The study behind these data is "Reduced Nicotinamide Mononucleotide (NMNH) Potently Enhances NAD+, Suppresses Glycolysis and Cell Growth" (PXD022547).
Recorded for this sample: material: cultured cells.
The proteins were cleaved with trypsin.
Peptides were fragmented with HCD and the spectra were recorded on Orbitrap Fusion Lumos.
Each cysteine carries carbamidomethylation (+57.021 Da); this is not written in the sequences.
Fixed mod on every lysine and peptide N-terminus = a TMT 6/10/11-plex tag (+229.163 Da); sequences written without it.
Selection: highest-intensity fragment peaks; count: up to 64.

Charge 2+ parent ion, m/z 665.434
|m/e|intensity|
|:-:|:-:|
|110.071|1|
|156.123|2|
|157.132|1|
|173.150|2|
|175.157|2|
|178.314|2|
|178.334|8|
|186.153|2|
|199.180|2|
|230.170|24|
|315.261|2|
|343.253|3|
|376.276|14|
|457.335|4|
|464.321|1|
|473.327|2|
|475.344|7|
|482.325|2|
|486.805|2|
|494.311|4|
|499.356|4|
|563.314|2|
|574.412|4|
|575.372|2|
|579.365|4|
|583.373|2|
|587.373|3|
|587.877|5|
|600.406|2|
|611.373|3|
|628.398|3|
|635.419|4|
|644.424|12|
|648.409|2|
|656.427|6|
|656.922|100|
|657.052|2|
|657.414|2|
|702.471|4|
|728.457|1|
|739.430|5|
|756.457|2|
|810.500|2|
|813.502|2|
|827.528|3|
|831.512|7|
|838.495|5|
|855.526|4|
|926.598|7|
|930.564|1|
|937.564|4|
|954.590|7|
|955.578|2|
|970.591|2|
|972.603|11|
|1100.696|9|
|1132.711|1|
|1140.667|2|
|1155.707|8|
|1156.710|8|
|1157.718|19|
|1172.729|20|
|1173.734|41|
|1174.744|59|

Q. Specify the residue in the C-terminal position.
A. That is lysine (K).

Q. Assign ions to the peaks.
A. {"230.170": "tag ion", "315.261": "a(1)", "343.253": "b(1)", "376.276": "y(1)", "457.335": "y(2)-H2O", "475.344": "y(2)", "482.325": "b(2)-NH3", "494.311": "y(6)++", "499.356": "b(2)", "574.412": "y(3)", "600.406": "a(3)", "611.373": "b(3)-NH3", "628.398": "b(3)", "656.427": "parent-H2O++", "656.922": "parent-NH3++", "702.471": "y(4)", "728.457": "a(4)", "739.430": "b(4)-NH3", "756.457": "b(4)", "813.502": "y(5)-H2O", "827.528": "a(5)", "831.512": "y(5)", "838.495": "b(5)-NH3", "855.526": "b(5)", "926.598": "a(6)", "937.564": "b(6)-NH3", "954.590": "b(6)", "970.591": "y(6)-NH3"}

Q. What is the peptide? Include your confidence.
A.
1) LREQVVK	99%

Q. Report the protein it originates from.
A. Aldo-keto reductase family 1 member B1 (AKR1B1, P15121), residues 63 to 69.

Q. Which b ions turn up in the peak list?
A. b1, b2, b3, b4, b5 and b6.

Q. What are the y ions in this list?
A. y1, y2, y3, y4, y5 and y6.

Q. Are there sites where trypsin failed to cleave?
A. 1: after R2.